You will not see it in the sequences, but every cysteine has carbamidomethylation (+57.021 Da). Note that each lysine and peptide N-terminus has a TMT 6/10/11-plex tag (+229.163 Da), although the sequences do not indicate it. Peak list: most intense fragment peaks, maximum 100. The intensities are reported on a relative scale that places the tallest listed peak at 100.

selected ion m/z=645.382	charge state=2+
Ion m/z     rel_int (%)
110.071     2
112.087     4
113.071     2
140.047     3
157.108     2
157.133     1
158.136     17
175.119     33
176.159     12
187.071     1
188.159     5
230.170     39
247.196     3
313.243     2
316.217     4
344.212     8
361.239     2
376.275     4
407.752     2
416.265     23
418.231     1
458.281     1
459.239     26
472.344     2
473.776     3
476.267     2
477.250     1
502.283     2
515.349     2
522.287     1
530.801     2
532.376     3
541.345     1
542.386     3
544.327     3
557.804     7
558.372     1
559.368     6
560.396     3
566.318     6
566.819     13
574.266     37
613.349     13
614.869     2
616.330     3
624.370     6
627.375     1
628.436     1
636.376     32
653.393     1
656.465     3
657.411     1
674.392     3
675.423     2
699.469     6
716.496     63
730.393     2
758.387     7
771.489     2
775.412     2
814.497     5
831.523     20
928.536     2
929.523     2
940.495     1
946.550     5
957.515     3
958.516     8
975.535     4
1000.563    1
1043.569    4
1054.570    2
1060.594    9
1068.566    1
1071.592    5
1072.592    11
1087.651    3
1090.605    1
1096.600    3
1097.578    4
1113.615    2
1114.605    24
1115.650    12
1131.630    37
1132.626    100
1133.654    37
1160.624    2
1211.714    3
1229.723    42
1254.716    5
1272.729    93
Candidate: NDDALKR
How sure: 95%
Modifications: only the fixed ones
Elemental formula: C49[13C]8H98N14[15N]2O17
Taxon: Nematostella vectensis
Precursor neutral mass: 1288.749 Da
Interpreted peaks:
175.119 y1
532.376 y2
716.496 y4
831.523 y5
416.265 y5 2+
946.550 y6
473.776 y6 2+
344.212 b1
459.239 b2
574.266 b3
758.387 b5
1115.650 b6
157.108 y1-H2O
515.349 y2-NH3
628.436 y3-NH3
699.469 y4-NH3
814.497 y5-NH3
407.752 y5-NH3 2+
928.536 y6-H2O
929.523 y6-NH3
316.217 a1
730.393 a5
1087.651 a6
636.376 p-H2O 2+
542.386 internal-ALK
657.411 internal-DALK
112.087 imm R-NH3
230.170 whole tag

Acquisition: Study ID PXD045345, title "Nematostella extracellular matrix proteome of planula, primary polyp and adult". The biological material was derived from Nematostella vectensis. The sample: material: decellularized mesoglea (extracellular matrix). enzyme=trypsin. The mass spectrometer used for acquisition was Q Exactive.